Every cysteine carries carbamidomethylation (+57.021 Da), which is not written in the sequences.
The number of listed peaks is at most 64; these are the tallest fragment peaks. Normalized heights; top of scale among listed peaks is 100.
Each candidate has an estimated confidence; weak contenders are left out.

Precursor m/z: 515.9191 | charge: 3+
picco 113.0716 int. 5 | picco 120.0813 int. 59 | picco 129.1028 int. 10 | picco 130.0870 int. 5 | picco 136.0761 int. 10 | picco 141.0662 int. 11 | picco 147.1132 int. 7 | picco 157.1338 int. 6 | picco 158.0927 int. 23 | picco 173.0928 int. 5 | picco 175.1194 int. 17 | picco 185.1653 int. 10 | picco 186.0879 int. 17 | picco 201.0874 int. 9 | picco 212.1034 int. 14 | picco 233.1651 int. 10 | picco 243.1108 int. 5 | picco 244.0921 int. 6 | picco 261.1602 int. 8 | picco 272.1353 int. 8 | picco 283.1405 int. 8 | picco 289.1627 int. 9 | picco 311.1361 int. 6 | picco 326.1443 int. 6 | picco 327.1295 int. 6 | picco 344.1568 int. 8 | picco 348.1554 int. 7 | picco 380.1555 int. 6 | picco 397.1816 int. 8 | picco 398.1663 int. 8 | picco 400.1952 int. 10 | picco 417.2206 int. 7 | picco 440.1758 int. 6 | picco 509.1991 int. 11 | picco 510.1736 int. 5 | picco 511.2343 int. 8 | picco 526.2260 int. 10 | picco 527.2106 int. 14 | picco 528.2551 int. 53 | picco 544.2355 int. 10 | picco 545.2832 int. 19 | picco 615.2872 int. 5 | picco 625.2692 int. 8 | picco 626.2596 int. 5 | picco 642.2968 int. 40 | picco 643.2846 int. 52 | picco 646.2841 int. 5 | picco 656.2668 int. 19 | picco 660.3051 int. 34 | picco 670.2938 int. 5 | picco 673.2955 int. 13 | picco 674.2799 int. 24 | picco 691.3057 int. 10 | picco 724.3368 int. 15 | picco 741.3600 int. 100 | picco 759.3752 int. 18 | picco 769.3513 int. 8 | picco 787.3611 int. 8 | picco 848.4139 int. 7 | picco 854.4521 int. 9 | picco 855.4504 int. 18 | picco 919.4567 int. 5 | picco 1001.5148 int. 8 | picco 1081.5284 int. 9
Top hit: unassigned
Neutral mass: 1544.735 Da

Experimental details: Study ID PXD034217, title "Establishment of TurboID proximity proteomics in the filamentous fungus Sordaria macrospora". This sample is of Sordaria macrospora origin. Sample details: material: mycelium; medium: Sordaria Westergaard's medium with 50 nM biotin and 40 mg/L arginine; time: 4 days growth; treatment: biotin boost 10 µM, 30 min; extract: biotin affinity purification (Strep-Tactin). The proteins were cleaved with trypsin. Source instrument: Q Exactive HF. The peak lists were processed by MaxQuant, which moves fragments of known charge to their 1+ m/z.